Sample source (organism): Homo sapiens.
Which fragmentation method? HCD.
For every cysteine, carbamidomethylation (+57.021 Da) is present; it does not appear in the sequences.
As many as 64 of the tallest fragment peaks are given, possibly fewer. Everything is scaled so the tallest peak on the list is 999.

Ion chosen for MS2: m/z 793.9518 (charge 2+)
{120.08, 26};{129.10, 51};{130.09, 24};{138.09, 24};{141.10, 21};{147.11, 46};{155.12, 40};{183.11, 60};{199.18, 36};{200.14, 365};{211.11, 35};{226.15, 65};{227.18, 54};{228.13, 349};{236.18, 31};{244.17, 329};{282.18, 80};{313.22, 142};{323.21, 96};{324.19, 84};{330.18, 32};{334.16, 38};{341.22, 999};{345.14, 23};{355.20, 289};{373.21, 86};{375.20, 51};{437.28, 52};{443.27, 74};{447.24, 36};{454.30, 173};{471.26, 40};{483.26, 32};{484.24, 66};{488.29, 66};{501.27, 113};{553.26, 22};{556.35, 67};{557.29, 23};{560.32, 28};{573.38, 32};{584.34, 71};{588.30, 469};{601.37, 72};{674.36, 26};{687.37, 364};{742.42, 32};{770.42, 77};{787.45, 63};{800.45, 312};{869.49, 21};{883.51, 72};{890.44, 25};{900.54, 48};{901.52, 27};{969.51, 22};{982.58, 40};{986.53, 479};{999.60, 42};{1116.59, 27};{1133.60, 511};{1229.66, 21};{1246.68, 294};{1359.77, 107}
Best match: NLLLFWLVSQEPK
Certainty: 0.99
Modifications: none
Molecular formula: C77H119N17O19
Theoretical neutral mass: 1585.8868 Da
Mass error: +1.4 ppm
Explained intensity: 90%
Backbone bonds with an ion: 11 of 12
Protein: Hydroperoxide isomerase ALOXE3 (ALOXE3, Q9BYJ1)
Taxon: Homo sapiens
Observed mass: 1585.889 Da
Interpreted peaks:
| m/z | ion |
|---|---|
| 147.11 | y1 |
| 244.17 | y2 |
| 373.21 | y3 |
| 501.27 | y4 |
| 588.30 | y5 |
| 687.37 | y6 |
| 800.45 | y7 |
| 986.53 | y8 |
| 1133.60 | y9 |
| 1246.68 | y10 |
| 1359.77 | y11 |
| 228.13 | b2 |
| 341.22 | b3 |
| 454.30 | b4 |
| 601.37 | b5 |
| 787.45 | b6 |
| 900.54 | b7 |
| 999.60 | b8 |
| 129.10 | y1-18 |
| 130.09 | y1-17 |
| 226.15 | y2-18 |
| 355.20 | y3-18 |
| 483.26 | y4-18 |
| 484.24 | y4-17 |
| 969.51 | y8-17 |
| 1229.66 | y10-17 |
| 211.11 | b2-17 |
| 323.21 | b3-18 |
| 324.19 | b3-17 |
| 437.28 | b4-17 |
| 584.34 | b5-17 |
| 770.42 | b6-17 |
| 883.51 | b7-17 |
| 982.58 | b8-17 |
| 200.14 | a2 |
| 313.22 | a3 |
| 573.38 | a5 |
| 199.18 | int(LL-28) |
| 227.18 | int(LL) |
| 334.16 | int(FW) |
| 345.14 | int(SQE) |
| 447.24 | int(LFW) |
| 560.32 | int(LLFW) |
| 120.08 | imm F |